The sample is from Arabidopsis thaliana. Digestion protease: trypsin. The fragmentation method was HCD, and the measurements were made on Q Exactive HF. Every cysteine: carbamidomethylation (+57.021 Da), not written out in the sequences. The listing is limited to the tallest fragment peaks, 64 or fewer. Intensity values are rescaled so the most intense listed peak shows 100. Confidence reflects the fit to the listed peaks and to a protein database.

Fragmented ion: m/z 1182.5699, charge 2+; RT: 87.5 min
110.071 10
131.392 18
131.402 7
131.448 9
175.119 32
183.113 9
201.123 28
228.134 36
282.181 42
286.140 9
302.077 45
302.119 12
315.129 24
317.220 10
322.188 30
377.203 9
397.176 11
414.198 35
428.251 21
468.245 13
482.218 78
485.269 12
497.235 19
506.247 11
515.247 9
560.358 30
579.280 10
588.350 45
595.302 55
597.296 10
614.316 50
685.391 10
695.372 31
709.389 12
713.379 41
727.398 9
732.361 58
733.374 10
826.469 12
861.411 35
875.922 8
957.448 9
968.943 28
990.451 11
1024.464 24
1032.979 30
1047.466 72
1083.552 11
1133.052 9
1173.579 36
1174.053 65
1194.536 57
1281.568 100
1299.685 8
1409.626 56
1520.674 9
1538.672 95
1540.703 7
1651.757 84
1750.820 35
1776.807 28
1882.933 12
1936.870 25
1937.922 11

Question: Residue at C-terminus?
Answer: Arginine, i.e. R.

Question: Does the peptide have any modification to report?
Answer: None.

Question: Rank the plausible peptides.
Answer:
1. VTVQGEVIEQSFGEEHLCFR [99%]

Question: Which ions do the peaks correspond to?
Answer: y10 (1281.568) | y12 (1538.672) | y13 (1651.757) | y3 (482.218) | y8 (1047.466) | parent-NH3 2+ (1174.053) | y5 (732.361) | y9 (1194.536) | y11 (1409.626) | y4 (595.302) | b6 (614.316) | b3-H2O (282.181) | b7 (713.379) | int(VQ) (228.134) | parent-H2O 2+ (1173.579) | int(VQGE) (414.198) | y14 (1750.820) | y6 (861.411) | y1 (175.119) | b7-H2O (695.372) | y2 (322.188) | y17 2+ (1032.979) | b2 (201.123) | y16 2+ (968.943) | y16 (1936.870) | y17-NH3 2+ (1024.464) | int(QGE) (315.129) | b4 (428.251) | b5-NH3 (468.245) | b17 (1882.933) | b5 (485.269) | b8 (826.469) | y7 (990.451) | b6-NH3 (597.296) | a7 (685.391) | immonium H (110.071) | int(GEV) (286.140) | y12-H2O (1520.674) | b2-H2O (183.113) | y14 2+ (875.922)

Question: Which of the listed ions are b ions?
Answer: b2, b4, b5, b6, b7, b8 and b17.

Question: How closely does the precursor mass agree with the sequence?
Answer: Calc. m/z 1182.5681, error +1.5 ppm.